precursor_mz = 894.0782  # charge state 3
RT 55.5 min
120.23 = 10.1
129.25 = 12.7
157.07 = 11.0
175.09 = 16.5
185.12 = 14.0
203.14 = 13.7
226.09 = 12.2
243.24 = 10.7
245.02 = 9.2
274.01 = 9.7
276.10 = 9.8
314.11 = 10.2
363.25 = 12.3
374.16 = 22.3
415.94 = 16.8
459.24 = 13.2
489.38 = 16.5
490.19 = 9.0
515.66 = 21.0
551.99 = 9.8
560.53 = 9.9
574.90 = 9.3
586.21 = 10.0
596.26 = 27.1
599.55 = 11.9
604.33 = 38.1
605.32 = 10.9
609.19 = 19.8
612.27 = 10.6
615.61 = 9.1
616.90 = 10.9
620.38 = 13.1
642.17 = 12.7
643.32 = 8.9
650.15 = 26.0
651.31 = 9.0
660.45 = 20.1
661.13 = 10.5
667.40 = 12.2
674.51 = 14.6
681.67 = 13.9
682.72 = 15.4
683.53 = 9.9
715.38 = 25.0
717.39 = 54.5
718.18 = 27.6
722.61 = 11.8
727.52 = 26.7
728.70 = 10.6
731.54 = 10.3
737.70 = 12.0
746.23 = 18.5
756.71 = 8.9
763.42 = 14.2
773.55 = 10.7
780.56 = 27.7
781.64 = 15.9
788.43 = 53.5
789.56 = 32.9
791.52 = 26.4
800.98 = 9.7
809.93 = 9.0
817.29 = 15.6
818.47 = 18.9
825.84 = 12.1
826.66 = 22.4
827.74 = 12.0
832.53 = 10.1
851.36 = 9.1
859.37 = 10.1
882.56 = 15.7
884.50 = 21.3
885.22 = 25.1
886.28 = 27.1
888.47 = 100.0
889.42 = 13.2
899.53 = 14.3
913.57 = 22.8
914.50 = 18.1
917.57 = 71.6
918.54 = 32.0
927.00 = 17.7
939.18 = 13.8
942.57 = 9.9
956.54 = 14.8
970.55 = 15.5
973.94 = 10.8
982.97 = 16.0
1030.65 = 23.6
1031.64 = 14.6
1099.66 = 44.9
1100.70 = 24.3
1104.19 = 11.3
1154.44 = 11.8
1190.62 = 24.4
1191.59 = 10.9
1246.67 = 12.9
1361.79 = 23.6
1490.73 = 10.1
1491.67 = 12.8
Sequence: IAEREQGEGEFDEC(cam)LEALDDAKR
Reliability: 0.99
Monoisotopic mass: 2679.2082 Da
Error: +1.7 ppm
Observed mass: 2679.213 Da
Order not fixed by the main ion series: I1-A2, E3-E5, G7-E8, A21-K22
Peak labels: 175.09: y1, 374.16: y3, 489.38: y4, 604.33: y5, 717.39: y6, 788.43: y7, 917.57: y8, 1030.65: y9, 1190.62: y10, 660.45: y11(2+), 791.52: y13(2+), 884.50: y15(2+), 185.12: b2, 599.55: b5, 727.52: b6, 913.57: b8, 970.55: b9, 1099.66: b10, 1246.67: b11, 1361.79: b12, 681.67: b12(2+), 1490.73: b13, 746.23: b13(2+), 825.84: b14(2+), 882.56: b15(2+), 1154.44: b20(2+), 899.53: y8-H2O, 888.47: p-H2O(3+), 120.23: imm F, 605.32: y5 13C, 728.70: b6 13C, 789.56: y7 13C, 918.54: y8 13C, 1031.64: y9 13C, 1100.70: b10 13C, 1191.59: y10 13C

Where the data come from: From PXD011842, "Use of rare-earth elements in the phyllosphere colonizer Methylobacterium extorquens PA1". organism=Methylorubrum extorquens PA1. Experimental condition: strain: PA1; material: bacterial cells; setting: in planta (Arabidopsis thaliana phyllosphere). Digestion protease: trypsin. Fragmentation by HCD; spectra measured on Orbitrap Fusion. Fragments were measured at unit resolution, so match them within 0.5 m/z.